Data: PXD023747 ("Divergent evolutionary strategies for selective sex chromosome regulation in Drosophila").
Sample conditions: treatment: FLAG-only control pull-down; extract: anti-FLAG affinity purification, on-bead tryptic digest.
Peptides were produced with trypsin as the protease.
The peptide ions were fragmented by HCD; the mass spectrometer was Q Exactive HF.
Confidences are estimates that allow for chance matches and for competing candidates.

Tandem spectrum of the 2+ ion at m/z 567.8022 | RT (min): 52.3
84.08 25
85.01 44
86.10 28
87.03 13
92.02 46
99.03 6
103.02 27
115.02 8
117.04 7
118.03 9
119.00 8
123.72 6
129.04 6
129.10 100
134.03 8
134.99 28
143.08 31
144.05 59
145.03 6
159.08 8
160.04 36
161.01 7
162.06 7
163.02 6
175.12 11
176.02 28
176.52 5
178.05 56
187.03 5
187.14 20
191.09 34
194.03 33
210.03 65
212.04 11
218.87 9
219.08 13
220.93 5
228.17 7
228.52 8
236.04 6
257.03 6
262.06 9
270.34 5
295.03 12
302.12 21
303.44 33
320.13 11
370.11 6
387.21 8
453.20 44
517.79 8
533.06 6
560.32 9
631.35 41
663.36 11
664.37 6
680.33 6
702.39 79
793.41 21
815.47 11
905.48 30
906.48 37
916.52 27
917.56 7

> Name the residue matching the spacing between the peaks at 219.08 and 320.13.
The spacing of 101.05 matches threonine (T), whose residue mass is 101.05.

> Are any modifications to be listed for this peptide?
No modifications to list.

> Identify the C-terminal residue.
Arginine, i.e. R.

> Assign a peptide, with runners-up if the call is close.
  SMTIAAANSLR - 99%

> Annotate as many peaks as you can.
ion	m/z
immonium L/I	86.10
y1	175.12
a2	191.09
b2	219.08
b3-H2O	302.12
b3	320.13
y5	560.32
y6	631.35
y7	702.39
y8	815.47
y9	916.52

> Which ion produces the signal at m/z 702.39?
m/z 702.39 represents y7, namely the last 7 residues (AAANSLR), charge 1+.

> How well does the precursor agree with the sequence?
The error is +3.1 ppm relative to the theoretical m/z of 567.8004.

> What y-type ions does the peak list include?
y1, y5, y6, y7, y8 and y9.

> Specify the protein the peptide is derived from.
MADF domain-containing protein (Dvir\GJ13939, B4LIE3), residues 332 to 342.